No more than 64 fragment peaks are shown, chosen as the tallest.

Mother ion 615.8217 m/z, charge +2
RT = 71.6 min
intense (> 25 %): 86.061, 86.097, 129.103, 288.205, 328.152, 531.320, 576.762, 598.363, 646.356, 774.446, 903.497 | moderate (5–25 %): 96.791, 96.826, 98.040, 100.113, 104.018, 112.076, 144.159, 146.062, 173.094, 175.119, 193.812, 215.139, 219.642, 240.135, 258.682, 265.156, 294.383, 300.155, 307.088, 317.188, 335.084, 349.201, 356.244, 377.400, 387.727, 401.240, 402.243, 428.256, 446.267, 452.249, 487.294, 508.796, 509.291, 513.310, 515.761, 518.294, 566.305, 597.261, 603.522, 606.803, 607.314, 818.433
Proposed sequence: (ac)-GDIEKQTEIR
How sure: 0.99
Precursor mass error: +3.0 ppm | Intensity explained: 42% | Cleavages seen: 8 of 9 | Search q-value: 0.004 | Protein match: Large ribosomal subunit protein uL5B (rpl-11.2, Q19162) | Residues: 2-11 | Protein's organism: Caenorhabditis elegans | Neutral mass: 1229.629 Da
Peak assignments: 175.119 = y1, 288.205 = y2, 518.294 = y4, 646.356 = y5, 774.446 = y6, 387.727 = y6²⁺, 903.497 = y7, 452.249 = y7²⁺, 508.796 = y8²⁺, 566.305 = y9²⁺, 328.152 = b3, 300.155 = a3, 607.314 = p-NH3²⁺, 86.097 = immonium L/I

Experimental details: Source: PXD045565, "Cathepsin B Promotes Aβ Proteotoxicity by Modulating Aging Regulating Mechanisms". The sample originates from Caenorhabditis elegans. Recorded for this sample: material: whole worm protein extract; extract: anti-Cy5 immunoprecipitation of probe-labelled proteins, gel band 20-70 kDa. The proteins had been digested by trypsin. Setup: Q Exactive, HCD.